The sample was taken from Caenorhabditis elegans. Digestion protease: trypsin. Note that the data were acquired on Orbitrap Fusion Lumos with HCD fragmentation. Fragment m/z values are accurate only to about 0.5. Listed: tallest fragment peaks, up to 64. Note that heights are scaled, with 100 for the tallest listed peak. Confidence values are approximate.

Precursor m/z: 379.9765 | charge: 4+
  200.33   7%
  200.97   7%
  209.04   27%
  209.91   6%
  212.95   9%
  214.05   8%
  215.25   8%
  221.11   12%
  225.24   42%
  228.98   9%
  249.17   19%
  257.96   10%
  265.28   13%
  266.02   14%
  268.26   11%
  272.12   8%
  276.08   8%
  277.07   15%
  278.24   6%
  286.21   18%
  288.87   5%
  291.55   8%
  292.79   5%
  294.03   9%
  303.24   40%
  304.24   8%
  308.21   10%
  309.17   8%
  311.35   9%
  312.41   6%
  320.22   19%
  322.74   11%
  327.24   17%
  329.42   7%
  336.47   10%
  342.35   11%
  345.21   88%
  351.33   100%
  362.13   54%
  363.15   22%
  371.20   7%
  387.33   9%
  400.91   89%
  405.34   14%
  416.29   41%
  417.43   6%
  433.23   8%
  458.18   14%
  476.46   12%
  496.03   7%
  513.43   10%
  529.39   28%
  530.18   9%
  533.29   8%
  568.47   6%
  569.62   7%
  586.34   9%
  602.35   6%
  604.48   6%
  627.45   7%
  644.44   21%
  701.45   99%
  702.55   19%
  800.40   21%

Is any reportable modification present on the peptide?
None.

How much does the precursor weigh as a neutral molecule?
1515.877 Da, i.e. (m/z − 1.00728) × 4.

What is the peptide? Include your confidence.
AKFEQIVGDLIKR (99%)

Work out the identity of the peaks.
265.28 (y4++); 286.21 (y2-NH3+); 303.24 (y2+); 322.74 (y5++); 351.33 (y6++); 400.91 (y7++); 416.29 (y3+); 417.43 (y3+ M+1); 529.39 (y4+); 586.34 (b5-H2O+ or y10++); 627.45 (y5-NH3+); 644.44 (y5+); 701.45 (y6+); 702.55 (y6+ M+1)

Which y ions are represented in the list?
y2, y3, y4, y5, y6 and y7.